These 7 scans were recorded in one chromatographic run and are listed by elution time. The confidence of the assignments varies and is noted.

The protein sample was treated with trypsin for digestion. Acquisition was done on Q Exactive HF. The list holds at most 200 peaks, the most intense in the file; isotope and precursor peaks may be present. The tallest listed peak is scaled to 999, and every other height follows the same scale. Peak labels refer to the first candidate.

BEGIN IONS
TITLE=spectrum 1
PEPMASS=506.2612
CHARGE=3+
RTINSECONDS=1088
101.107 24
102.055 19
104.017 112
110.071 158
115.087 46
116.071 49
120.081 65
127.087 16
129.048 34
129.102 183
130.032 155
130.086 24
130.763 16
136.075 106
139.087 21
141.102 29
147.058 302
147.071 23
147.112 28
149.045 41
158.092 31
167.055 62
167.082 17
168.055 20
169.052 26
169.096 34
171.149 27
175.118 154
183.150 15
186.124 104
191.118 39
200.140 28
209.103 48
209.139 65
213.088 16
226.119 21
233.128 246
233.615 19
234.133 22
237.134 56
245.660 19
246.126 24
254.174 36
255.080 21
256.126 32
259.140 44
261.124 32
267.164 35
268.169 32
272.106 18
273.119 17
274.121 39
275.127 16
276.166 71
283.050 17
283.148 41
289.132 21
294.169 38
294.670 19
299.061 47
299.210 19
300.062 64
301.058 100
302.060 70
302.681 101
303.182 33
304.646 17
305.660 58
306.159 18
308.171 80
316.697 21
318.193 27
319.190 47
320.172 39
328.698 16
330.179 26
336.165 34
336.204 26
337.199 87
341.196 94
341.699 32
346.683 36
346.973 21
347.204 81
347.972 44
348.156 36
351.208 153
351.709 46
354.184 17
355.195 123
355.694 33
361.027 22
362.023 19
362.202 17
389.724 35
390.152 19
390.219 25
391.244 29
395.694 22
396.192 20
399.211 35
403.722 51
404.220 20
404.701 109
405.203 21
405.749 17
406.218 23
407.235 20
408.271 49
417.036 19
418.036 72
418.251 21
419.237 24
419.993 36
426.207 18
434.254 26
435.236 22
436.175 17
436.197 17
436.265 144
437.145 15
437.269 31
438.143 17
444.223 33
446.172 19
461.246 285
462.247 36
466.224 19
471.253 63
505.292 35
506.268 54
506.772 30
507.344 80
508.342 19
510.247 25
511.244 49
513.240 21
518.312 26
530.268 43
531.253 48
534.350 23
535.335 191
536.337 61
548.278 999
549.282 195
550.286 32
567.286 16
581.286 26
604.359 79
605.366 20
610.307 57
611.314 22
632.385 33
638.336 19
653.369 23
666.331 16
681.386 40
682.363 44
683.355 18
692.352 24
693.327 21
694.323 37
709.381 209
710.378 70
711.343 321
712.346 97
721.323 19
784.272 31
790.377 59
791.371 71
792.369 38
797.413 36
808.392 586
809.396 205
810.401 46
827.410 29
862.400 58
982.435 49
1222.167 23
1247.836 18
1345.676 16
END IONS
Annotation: 175.118: y1 +R, 276.166: y2 +T, 347.204: y3 +A, 461.246: y4 +N, 548.278: y5 +S, 711.343: y6 +Y, 808.392: y7 +P, 404.701: y7^2, 982.435: y8 +C[+71.0371], 200.140: b2 +KA, 337.199: b3 +H, 436.265: b4 +V, 535.335: b5 +V, 709.381: b6 +C[+71.0371], 355.195: b6^2, 403.722: b7^2 +P, 158.092: y1-NH3, 259.140: y2-NH3, 330.179: y3-NH3, 444.223: y4-NH3, 530.268: y5-H2O, 531.253: y5-NH3, 693.327: y6-H2O, 694.323: y6-NH3, 790.377: y7-H2O, 791.371: y7-NH3, 395.694: y7-H2O^2, 319.190: b3-H2O, 320.172: b3-NH3, 418.251: b4-H2O, 419.237: b4-NH3, 518.312: b5-NH3, 692.352: b6-NH3, 346.683: b6-NH3^2, 101.107: a1, 408.271: a4, 681.386: a6, 209.103: int AH, 209.139: int HV-CO, 233.128: int PY-CO, 237.134: int HV, 246.126: int VC[+71.0371]-CO, 261.124: int PY, 272.106: int C[+71.0371]P, 273.119: int SNA, 274.121: int VC[+71.0371], 308.171: int AHV, 336.204: int HVV, 348.156: int PYS, 510.247: int HVVC[+71.0371], 110.071: H immonium, 136.075: Y immonium, 234.133: int PY-CO isotope, 275.127: int VC[+71.0371] isotope, 355.694: b6^2 isotope, 396.192: y7-H2O^2 isotope, 404.220: b7^2 isotope, 405.203: y7^2 isotope, 437.269: b4 isotope, 462.247: y4 isotope, 536.337: b5 isotope, 549.282: y5 isotope, 550.286: y5 2nd isotope, 712.346: y6 isotope, 792.369: y7-NH3 isotope, 809.396: y7 isotope, 810.401: y7 2nd isotope
Possible sequences: {"KAHVVC[+71.0371]PYSNATR": "90%"}

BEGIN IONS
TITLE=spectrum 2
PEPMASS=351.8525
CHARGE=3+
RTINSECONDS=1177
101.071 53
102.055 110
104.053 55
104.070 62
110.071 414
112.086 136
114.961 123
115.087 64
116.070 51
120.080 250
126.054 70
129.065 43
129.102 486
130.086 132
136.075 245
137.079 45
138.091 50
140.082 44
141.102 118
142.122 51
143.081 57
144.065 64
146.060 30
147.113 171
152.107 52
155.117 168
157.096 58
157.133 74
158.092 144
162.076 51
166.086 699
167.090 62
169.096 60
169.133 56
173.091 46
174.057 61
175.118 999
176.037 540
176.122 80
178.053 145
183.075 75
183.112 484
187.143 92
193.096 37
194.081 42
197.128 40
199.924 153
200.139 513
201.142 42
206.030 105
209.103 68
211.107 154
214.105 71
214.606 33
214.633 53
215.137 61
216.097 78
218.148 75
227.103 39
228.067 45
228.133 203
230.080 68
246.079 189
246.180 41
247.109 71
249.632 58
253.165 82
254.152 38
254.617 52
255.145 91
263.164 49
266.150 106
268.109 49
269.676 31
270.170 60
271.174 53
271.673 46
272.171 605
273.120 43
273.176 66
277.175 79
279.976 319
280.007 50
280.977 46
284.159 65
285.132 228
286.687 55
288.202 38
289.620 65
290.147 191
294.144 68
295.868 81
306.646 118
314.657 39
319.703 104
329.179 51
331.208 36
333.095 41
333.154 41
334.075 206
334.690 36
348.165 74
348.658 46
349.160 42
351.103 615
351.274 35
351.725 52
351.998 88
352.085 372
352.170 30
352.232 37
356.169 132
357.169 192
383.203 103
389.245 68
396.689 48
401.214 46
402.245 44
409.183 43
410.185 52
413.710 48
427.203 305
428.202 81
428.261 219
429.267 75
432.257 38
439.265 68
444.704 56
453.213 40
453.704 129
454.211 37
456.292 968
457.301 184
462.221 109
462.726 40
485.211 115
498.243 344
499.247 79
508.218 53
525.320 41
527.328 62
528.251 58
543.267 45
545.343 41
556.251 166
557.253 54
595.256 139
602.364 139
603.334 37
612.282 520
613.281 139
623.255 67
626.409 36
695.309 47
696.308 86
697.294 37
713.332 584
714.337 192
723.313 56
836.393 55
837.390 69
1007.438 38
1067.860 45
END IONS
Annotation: 175.118: y1 +R, 290.147: y2 +D, 427.203: y3 +H, 214.105: y3^2, 498.243: y4 +A, 612.282: y5 +N, 306.646: y5^2, 713.332: y6 +T, 357.169: y6^2, 413.710: y7^2 +L, 228.133: b2 +LN, 158.092: y1-NH3, 273.120: y2-NH3, 595.256: y5-NH3, 696.308: y6-NH3, 348.165: y6-H2O^2, 348.658: y6-NH3^2, 462.221: y8-NH3^2, 211.107: b2-NH3, 200.139: a2, 329.179: int NLT, 110.071: H immonium, 112.086: R-NH3 immonium, 176.122: y1 isotope, 201.142: a2 isotope, 214.606: y3^2 isotope, 349.160: y6-NH3^2 isotope, 462.726: y8-NH3^2 isotope, 499.247: y4 isotope, 613.281: y5 isotope, 714.337: y6 isotope
Possible sequences: {"LNLTNAHDR": "99%"}

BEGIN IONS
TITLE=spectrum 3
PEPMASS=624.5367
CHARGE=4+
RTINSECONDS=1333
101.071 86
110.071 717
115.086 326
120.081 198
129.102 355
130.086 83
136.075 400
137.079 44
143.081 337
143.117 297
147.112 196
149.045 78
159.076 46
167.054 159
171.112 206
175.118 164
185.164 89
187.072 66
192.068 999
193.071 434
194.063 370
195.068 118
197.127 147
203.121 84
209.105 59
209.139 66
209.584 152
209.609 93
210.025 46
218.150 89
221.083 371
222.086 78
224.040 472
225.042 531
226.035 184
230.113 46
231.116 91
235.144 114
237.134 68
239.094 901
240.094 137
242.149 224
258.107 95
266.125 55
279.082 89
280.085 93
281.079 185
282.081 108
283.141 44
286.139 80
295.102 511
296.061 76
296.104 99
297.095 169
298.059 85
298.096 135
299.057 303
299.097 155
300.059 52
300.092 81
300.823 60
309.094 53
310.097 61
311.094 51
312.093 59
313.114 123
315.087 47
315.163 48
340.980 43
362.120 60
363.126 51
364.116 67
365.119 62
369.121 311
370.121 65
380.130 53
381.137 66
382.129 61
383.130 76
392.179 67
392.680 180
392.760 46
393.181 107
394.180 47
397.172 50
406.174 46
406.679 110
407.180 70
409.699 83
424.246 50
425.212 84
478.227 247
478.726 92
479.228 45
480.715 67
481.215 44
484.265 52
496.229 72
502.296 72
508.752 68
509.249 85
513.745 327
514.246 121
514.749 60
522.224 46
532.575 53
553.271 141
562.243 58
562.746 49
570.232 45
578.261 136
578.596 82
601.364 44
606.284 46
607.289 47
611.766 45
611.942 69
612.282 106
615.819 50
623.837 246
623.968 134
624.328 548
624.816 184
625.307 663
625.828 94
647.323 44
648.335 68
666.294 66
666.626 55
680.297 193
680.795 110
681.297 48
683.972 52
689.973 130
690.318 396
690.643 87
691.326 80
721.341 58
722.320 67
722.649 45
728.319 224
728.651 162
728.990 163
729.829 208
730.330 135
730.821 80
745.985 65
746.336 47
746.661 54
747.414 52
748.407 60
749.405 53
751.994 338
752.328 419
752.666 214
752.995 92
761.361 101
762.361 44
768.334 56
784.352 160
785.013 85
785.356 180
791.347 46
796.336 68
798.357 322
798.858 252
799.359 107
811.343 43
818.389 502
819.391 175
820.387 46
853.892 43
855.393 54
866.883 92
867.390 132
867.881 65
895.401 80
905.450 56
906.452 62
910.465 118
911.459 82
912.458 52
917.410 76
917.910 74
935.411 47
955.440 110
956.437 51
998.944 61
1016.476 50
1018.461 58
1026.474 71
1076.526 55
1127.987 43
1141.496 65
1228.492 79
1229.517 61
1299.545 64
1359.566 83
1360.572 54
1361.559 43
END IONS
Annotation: 175.118: y1 +R, 425.212: y3 +SY, 553.271: y4 +Q, 690.318: y5 +H, 761.361: y6 +A, 818.389: y7 +G, 409.699: y7^2, 955.440: y8 +H, 478.227: y8^2, 1026.474: y9 +A, 513.745: y9^2, 1141.496: y10 +D, 1359.566: y12 +SM, 680.297: y12^2, 729.829: y13^2 +V, 798.357: y14^2 +H, 532.575: y14^3, 866.883: y15^2 +H, 578.261: y15^3, 917.410: y16^2 +T, 611.942: y16^3, 998.944: y17^2 +Y, 666.294: y17^3, 689.973: y18^3 +A, 728.319: y19^3 +D, 751.994: y20^3 +A, 785.013: y21^3 +V, 143.081: b2 +AA, 242.149: b3 +V, 612.282: b12^2, 562.243: y10-H2O^2, 115.086: a2, 258.107: int ADA, 266.125: int AHG, 286.139: int VAD, 394.180: int GAHQ, 101.071: Q immonium, 110.071: H immonium, 136.075: Y immonium, 137.079: Y immonium isotope, 478.726: y8^2 isotope, 479.228: y8^2 2nd isotope, 514.246: y9^2 isotope, 514.749: y9^2 2nd isotope, 562.746: y10-H2O^2 isotope, 578.596: y15^3 isotope, 666.626: y17^3 isotope, 680.795: y12^2 isotope, 681.297: y12^2 2nd isotope, 691.326: y5 isotope, 728.651: y19^3 isotope, 728.990: y19^3 2nd isotope, 730.330: y13^2 isotope, 752.328: y20^3 isotope, 752.666: y20^3 2nd isotope, 752.995: y20^3 3rd isotope, 762.361: y6 isotope, 798.858: y14^2 isotope, 799.359: y14^2 2nd isotope, 819.391: y7 isotope, 820.387: y7 2nd isotope, 867.390: y15^2 isotope, 917.910: y16^2 isotope, 956.437: y8 isotope, 1360.572: y12 isotope
Possible sequences: {"AAVADAYTHHVSMDAHGAHQSYR": "99%"}

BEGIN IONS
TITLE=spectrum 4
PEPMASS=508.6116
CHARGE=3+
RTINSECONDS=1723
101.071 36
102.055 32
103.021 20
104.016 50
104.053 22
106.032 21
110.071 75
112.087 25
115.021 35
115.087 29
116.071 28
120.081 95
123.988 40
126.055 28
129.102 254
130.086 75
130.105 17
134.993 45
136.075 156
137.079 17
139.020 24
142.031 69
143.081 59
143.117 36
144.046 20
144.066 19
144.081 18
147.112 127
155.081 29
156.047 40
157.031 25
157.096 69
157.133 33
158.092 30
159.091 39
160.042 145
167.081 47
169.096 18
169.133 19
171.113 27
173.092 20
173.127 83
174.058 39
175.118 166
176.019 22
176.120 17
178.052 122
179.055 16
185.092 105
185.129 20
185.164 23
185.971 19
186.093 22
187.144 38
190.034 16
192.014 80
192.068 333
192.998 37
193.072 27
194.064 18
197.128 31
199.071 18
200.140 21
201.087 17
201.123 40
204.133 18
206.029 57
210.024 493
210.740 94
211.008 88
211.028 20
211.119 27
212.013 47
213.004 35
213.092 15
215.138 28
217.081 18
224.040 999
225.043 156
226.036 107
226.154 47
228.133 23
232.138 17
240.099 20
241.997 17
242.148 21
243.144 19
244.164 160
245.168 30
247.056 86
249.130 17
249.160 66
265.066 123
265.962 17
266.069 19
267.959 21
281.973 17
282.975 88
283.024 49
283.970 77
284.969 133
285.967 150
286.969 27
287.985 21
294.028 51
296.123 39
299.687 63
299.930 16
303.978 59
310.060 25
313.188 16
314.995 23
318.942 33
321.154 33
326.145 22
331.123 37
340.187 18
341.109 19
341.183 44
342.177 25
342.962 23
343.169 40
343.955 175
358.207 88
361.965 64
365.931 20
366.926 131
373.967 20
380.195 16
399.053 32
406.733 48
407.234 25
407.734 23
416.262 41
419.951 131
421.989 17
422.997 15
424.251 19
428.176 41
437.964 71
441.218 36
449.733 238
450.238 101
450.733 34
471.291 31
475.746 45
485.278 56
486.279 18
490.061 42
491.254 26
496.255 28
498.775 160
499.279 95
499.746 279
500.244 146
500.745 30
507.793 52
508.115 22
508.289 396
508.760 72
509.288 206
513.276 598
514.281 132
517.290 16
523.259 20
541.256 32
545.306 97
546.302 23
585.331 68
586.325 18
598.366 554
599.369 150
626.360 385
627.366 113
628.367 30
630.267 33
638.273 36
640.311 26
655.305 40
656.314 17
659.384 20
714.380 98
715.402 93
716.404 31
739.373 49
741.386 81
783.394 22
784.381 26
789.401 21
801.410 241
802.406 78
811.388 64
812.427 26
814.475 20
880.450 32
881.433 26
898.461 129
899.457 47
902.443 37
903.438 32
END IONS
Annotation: 147.112: y1 +K, 244.164: y2 +P, 358.207: y3 +N, 471.291: y4 +I, 585.331: y5 +N, 714.380: y6 +E, 801.410: y7 +S, 898.461: y8 +P, 449.733: y8^2, 343.169: b3 +ARD, 513.276: b5 +LG, 626.360: b6 +I, 129.102: y1-H2O, 130.086: y1-NH3, 226.154: y2-H2O, 341.183: y3-NH3, 783.394: y7-H2O, 784.381: y7-NH3, 880.450: y8-H2O, 881.433: y8-NH3, 441.218: y8-NH3^2, 211.119: b2-NH3, 326.145: b3-NH3, 485.278: a5, 598.366: a6, 331.123: int SEN, 342.177: int NIN, 428.176: int PSEN, 541.256: int PSENI, 655.305: int PSENIN, 102.055: E immonium, 112.087: R-NH3 immonium, 130.105: y1-H2O isotope, 245.168: y2 isotope, 450.238: y8^2 isotope, 486.279: a5 isotope, 514.281: b5 isotope, 599.369: a6 isotope, 627.366: b6 isotope, 628.367: b6 2nd isotope, 656.314: int PSENIN isotope, 802.406: y7 isotope, 899.457: y8 isotope
Possible sequences: {"ARDLGIPSENINPK": "99%"}

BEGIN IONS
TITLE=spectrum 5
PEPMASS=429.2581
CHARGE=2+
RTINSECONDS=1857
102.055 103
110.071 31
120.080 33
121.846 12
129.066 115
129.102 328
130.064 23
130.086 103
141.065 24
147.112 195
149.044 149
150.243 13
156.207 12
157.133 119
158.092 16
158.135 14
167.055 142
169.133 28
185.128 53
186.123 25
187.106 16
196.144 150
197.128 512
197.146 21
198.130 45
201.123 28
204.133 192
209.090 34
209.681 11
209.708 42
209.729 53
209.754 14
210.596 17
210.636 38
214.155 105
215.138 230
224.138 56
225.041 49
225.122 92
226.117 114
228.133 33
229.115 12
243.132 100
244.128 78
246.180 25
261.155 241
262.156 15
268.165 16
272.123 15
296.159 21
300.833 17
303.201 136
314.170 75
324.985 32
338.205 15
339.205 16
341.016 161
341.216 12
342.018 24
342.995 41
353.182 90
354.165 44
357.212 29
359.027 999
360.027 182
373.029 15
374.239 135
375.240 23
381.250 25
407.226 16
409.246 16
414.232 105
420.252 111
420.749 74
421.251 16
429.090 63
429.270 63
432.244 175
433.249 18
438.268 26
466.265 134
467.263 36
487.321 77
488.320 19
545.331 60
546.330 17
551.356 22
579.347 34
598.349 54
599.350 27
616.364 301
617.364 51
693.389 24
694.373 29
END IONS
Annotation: 147.112: y1 +K, 261.155: y2 +N, 374.239: y3 +L, 487.321: y4 +L, 616.364: y5 +E, 129.102: y1-H2O, 130.086: y1-NH3, 244.128: y2-NH3, 357.212: y3-NH3, 598.349: y5-H2O, 224.138: b2-H2O, 225.122: b2-NH3, 353.182: b3-H2O, 354.165: b3-NH3, 466.265: b4-H2O, 579.347: b5-H2O, 693.389: b6-H2O, 694.373: b6-NH3, 214.155: a2, 420.252: p-H2O^2, 341.216: int LLN, 102.055: E immonium, 262.156: y2 isotope, 375.240: y3 isotope, 488.320: y4 isotope, 599.350: y5-H2O isotope, 617.364: y5 isotope
Possible sequences: {"QIELLNK": "98%"}

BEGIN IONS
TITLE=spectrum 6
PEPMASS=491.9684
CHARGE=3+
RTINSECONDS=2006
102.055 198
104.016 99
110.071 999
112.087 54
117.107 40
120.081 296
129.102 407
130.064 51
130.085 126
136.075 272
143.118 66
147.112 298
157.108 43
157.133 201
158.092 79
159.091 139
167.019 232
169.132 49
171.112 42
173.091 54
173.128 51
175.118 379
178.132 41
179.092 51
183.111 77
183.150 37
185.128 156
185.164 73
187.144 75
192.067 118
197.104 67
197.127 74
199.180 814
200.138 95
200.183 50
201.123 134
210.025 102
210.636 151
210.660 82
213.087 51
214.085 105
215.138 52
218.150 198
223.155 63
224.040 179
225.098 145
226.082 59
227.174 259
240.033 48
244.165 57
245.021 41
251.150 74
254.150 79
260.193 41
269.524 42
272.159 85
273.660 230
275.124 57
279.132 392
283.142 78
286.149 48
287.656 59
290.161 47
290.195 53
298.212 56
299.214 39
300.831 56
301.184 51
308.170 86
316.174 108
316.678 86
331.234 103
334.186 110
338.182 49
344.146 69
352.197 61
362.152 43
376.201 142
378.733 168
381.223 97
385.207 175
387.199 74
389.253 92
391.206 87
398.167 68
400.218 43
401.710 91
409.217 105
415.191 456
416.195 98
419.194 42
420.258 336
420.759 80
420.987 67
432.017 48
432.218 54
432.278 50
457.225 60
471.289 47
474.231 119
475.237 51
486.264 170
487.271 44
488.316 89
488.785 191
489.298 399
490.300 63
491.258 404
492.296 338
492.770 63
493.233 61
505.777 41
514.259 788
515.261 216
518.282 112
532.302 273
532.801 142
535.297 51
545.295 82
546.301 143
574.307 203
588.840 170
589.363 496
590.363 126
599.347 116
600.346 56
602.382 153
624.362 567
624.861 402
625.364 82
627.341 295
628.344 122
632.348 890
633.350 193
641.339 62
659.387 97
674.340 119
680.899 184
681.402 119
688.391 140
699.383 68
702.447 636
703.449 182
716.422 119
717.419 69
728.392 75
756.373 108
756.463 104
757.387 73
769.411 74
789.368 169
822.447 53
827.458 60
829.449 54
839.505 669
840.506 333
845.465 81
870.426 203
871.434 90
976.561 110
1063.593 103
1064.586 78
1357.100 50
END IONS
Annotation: 175.118: y1 +R, 389.253: y3 +LT, 488.316: y4 +V, 589.363: y5 +T, 702.447: y6 +I, 839.505: y7 +H, 420.258: y7^2, 976.561: y8 +H, 488.785: y8^2, 1063.593: y9 +S, 532.302: y9^2, 588.840: y10^2 +L, 624.362: y11^2 +A, 680.899: y12^2 +L, 227.174: b2 +LL, 298.212: b3 +A, 157.108: y1-H2O, 158.092: y1-NH3, 471.289: y4-NH3, 199.180: a2, 254.150: int ALS-H2O, 272.159: int ALS, 334.186: int HIT-H2O, 338.182: int LSH, 344.146: int SHH-H2O, 352.197: int HIT, 362.152: int SHH, 409.217: int ALSH, 475.237: int LSHH, 110.071: H immonium, 112.087: R-NH3 immonium, 200.183: a2 isotope, 420.759: y7^2 isotope, 532.801: y9^2 isotope, 590.363: y5 isotope, 624.861: y11^2 isotope, 625.364: y11^2 2nd isotope, 681.402: y12^2 isotope, 703.449: y6 isotope, 840.506: y7 isotope
Possible sequences: {"LLALSHHITVLTR": "50%", "LLALSHHLTVLTR": "50%"}

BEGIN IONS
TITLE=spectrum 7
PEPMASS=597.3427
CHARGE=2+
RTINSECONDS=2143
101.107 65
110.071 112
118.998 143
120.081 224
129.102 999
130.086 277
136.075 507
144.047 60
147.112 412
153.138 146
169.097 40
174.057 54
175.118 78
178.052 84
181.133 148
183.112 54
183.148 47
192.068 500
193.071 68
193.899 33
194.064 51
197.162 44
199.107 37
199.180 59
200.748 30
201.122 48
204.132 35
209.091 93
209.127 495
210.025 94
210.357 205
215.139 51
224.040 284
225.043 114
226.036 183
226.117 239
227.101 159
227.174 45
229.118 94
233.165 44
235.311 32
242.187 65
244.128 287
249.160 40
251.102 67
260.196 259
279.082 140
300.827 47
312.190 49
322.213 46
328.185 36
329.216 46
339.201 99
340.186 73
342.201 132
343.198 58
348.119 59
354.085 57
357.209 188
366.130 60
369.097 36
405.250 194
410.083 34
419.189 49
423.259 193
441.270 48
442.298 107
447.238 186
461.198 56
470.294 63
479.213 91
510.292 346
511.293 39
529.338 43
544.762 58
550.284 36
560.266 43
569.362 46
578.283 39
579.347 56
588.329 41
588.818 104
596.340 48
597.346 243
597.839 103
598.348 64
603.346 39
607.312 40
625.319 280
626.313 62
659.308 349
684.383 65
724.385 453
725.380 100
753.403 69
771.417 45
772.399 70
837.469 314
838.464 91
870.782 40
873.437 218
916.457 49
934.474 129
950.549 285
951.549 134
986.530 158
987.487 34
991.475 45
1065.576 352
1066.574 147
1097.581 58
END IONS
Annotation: 147.112: y1 +K, 260.196: y2 +L, 423.259: y3 +Y, 510.292: y4 +S, 625.319: y5 +D, 724.385: y6 +V, 837.469: y7 +I, 950.549: y8 +L, 1065.576: y9 +D, 244.128: b2 +KD, 357.209: b3 +L, 470.294: b4 +I, 569.362: b5 +V, 684.383: b6 +D, 771.417: b7 +S, 934.474: b8 +Y, 129.102: y1-H2O, 130.086: y1-NH3, 242.187: y2-H2O, 405.250: y3-H2O, 607.312: y5-H2O, 226.117: b2-H2O, 227.101: b2-NH3, 339.201: b3-H2O, 340.186: b3-NH3, 753.403: b7-H2O, 101.107: a1, 329.216: a3, 442.298: a4, 588.329: p-H2O^2, 588.818: p-NH3^2, 199.180: int LI-CO, 201.122: int DL-CO, 227.174: int LI, 229.118: int DL, 251.102: int SY, 328.185: int IVD, 342.201: int DLI, 348.119: int DSY-H2O, 366.130: int DSY, 441.270: int DLIV, 479.213: int DSYL, 136.075: Y immonium, 511.293: y4 isotope, 951.549: y8 isotope, 1066.574: y9 isotope
Possible sequences: {"KDLIVDSYLK": "99%"}